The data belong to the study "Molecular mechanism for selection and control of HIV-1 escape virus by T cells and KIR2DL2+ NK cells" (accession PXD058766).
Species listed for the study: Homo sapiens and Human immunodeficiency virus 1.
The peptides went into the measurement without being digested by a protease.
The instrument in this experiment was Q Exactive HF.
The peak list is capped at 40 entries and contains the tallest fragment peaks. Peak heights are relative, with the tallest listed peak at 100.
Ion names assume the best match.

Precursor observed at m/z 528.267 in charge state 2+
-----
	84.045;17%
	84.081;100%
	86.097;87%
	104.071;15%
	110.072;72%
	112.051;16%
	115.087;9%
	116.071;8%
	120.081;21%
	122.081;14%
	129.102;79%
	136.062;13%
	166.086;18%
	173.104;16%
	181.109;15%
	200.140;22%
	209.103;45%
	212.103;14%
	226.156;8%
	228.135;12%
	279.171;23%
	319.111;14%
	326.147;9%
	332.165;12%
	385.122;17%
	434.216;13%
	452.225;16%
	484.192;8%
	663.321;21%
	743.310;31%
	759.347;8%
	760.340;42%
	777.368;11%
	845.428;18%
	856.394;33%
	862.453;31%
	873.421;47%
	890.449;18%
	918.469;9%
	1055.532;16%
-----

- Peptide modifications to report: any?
  No reportable modification.

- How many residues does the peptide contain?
  Peptide length = 9 residues.

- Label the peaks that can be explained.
  K-NH3 immonium	84.081
L/I immonium	86.097
H immonium	110.072
F immonium	120.081
y1+	166.086
a2+	181.109
int. AK	200.140
b2+	209.103
int. PN	212.103
int. NL	228.135
y2+	279.171
int. PNN	326.147
b6++	332.165
b4-H2O+	434.216
b4+	452.225
b6+	663.321
b7-NH3+	760.340
b7+	777.368
a8+	862.453
b8-NH3+	873.421
b8+	890.449
y8+	918.469
precursor+	1055.532

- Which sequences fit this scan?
  1. HAKDPNNLF [confident]